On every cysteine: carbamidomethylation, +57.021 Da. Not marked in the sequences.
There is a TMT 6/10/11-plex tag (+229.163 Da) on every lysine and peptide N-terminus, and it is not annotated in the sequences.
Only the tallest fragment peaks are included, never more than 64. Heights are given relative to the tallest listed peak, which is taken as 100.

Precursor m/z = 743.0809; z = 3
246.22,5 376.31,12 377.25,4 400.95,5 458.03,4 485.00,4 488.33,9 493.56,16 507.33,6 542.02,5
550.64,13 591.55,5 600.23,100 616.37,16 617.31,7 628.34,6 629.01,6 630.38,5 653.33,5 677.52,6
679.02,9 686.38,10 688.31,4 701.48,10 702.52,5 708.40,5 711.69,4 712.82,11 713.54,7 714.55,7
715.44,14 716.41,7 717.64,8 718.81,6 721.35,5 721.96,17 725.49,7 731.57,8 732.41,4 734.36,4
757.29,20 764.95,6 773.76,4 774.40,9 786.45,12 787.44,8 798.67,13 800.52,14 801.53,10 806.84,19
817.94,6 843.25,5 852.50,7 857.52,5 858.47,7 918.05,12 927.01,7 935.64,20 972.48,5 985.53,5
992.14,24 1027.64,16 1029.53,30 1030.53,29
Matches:
  SLSLAVNANVGDAAVQELAR (secure, 99%)
Molecular formula: C92[13C]4H164N27[15N]O32
Share of listed intensity explained: 48%
Cleavages seen: 12 of 19
Species: Homo sapiens
Measured neutral mass: 2226.221 Da
Order not shown by the fragments: S1-L4, N7-A8, N9-V10, E17-L18, A19-R20
Ions assigned: {"y2": 246.22, "y4": 488.33, "y5": 616.37, "y6": 715.44, "y7": 786.45, "y8": 857.52, "y9": 972.48, "y10": 1029.53, "b4": 630.38, "b5": 701.48, "b6": 800.52, "b8": 985.53, "b8^2+": 493.56, "b10^2+": 600.23, "b11^2+": 628.34, "b14^2+": 757.29, "b15^2+": 806.84, "y5 13C": 617.31, "b5 13C": 702.52, "y6 13C": 716.41, "y7 13C": 787.44, "b6 13C": 801.53}

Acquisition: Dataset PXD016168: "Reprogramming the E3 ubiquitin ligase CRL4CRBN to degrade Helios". Sample from Homo sapiens. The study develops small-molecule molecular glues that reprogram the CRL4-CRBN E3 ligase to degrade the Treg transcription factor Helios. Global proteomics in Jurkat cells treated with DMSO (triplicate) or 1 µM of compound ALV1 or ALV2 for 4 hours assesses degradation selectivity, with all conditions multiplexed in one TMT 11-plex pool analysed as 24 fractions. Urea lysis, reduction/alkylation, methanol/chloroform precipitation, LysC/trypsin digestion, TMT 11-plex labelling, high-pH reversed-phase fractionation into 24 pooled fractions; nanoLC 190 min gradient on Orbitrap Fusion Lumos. enzyme=trypsin. Fragmentation: CID; instrument: Orbitrap Fusion Lumos. The fragment scans are low resolution (about ±0.5 m/z).